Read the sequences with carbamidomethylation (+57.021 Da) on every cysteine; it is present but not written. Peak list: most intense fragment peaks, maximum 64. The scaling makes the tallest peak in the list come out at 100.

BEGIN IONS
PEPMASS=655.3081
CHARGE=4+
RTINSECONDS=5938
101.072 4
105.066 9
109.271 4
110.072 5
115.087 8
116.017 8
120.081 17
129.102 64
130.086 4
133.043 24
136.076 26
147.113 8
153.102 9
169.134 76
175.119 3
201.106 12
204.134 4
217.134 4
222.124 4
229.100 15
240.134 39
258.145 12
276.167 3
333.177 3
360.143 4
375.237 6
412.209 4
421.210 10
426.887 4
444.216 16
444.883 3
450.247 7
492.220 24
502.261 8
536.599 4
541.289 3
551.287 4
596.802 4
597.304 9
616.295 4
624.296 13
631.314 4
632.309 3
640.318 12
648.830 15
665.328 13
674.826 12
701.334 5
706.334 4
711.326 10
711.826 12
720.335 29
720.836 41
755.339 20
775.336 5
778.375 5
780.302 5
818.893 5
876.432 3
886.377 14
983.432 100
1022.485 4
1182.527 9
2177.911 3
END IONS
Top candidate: KEPFYKVDGQSCPVPMMYQEGK
Conf.: near certain
Modifications: only the fixed ones | Monoisotopic mass: 2617.2015 Da | Precursor mass error: +0.7 ppm | Share of listed intensity explained: 66% | Organism: Mus musculus | Measured neutral mass: 2617.203 Da | Residues whose order the peaks leave open: K1-E2, P3-F4, K6-Q10, P13-V14, Y18-Q19
Ions assigned: y(1) = 147.11, y(2) = 204.13, y(3) = 333.18, y(5) = 624.30, y(6) = 755.34, y(7) = 886.38, y(8) = 983.43, y(8) 2+ = 492.22, b(2) = 258.15, b(4) = 502.26, b(5) = 665.33, b(10) 2+ = 596.80, b(11) 2+ = 640.32, b(12) 2+ = 720.34, y(1)-H2O = 129.10, y(1)-NH3 = 130.09, b(2)-H2O = 240.13, b(11)-H2O 2+ = 631.31, b(12)-H2O 2+ = 711.33, b(12)-NH3 2+ = 711.83, PM-CO internal = 201.11, PM internal = 229.10, PMM internal = 360.14, PMMYQE internal = 780.30, Q immonium = 101.07, F immonium = 120.08, C(cam) immonium = 133.04, Y immonium = 136.08, b(12) 2+ isotope = 720.84

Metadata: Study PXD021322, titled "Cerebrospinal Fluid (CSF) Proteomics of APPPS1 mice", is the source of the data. The sample was sourced from Mus musculus. Conditions of this sample: material: cerebrospinal fluid; time: adult. The protein sample was treated with trypsin for digestion. The instrument in this experiment was Q Exactive; ions were fragmented by HCD.